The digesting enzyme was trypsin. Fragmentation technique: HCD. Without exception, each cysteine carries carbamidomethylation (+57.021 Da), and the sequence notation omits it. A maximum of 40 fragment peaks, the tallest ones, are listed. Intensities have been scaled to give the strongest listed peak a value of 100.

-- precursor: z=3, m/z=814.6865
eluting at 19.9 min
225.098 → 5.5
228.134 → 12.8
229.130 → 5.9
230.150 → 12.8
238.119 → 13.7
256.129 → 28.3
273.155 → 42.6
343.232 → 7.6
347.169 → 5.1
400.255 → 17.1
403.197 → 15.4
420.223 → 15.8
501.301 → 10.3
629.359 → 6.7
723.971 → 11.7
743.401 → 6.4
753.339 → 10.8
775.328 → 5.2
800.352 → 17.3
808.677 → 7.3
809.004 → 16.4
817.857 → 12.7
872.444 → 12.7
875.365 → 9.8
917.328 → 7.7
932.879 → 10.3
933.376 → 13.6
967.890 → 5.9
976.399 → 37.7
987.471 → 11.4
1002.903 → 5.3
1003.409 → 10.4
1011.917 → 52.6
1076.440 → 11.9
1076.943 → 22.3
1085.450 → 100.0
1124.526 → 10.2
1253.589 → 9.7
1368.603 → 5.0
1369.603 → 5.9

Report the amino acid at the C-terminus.
Lysine (K)

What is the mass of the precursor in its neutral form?
Result 2441.038 Da; calc: (m/z − 1.00728) × 3.

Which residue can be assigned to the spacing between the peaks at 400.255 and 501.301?
Observed 101.046, residue mass 101.048, matched to threonine (T).

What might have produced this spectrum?
[+43.0058]-TKFASDDEHDEHDENGATGPVK [0.99]

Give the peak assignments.
m/z 256.129: b2-NH3
m/z 273.155: b2
m/z 343.232: y3
m/z 347.169: b6^2+
m/z 400.255: y4
m/z 403.197: b3-NH3
m/z 420.223: b3
m/z 501.301: y5
m/z 629.359: y7
m/z 723.971: y20^3+
m/z 743.401: y8
m/z 753.339: y14^2+
m/z 808.677: p-H2O^3+
m/z 809.004: p-NH3^3+
m/z 817.857: y15^2+
m/z 872.444: y9
m/z 875.365: y16^2+
m/z 932.879: y17^2+
m/z 933.376: y17^2+ M+1
m/z 967.890: y18-NH3^2+
m/z 976.399: y18^2+
m/z 987.471: y10
m/z 1002.903: y19-H2O^2+
m/z 1003.409: y19-NH3^2+
m/z 1011.917: y19^2+
m/z 1076.440: y20-H2O^2+
m/z 1076.943: y20-NH3^2+
m/z 1085.450: y20^2+
m/z 1124.526: y11
m/z 1253.589: y12
m/z 1368.603: y13
m/z 1369.603: y13 M+1